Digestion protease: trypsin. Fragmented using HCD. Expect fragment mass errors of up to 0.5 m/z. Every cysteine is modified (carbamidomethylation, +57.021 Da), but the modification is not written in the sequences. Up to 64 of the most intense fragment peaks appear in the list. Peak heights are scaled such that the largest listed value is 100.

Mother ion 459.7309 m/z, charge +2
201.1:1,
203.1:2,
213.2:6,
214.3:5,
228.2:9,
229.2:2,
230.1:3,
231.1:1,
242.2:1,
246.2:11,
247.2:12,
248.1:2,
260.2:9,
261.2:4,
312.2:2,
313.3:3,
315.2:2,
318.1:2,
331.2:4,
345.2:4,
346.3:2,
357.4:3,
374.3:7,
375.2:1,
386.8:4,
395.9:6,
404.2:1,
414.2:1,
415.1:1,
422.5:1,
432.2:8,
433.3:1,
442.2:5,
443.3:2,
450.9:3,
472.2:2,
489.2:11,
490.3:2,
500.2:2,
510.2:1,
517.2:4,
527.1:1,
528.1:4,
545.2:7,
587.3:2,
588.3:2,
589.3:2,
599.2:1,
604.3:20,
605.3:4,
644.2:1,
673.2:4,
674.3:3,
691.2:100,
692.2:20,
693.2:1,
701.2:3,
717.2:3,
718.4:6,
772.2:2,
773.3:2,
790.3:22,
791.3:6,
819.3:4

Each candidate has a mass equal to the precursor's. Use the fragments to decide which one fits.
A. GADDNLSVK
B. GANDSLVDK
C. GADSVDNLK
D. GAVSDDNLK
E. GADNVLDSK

Answer: D
b and y ions with a match: 5 for A, 3 for B, 9 for C, 12 for D and 4 for E.

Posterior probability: 99%
Fragment matches: y6 at 691.2, y7 at 790.3, y6 M+1 at 692.2, y5 at 604.3, y4 at 489.2, y2 at 260.2, b3 at 228.2, b6 at 545.2, y3 at 374.3, y7 M+1 at 791.3, y5 M+1 at 605.3, y6-H2O at 673.2, y4 M+1 at 490.3, b4 at 315.2, y3 M+1 at 375.2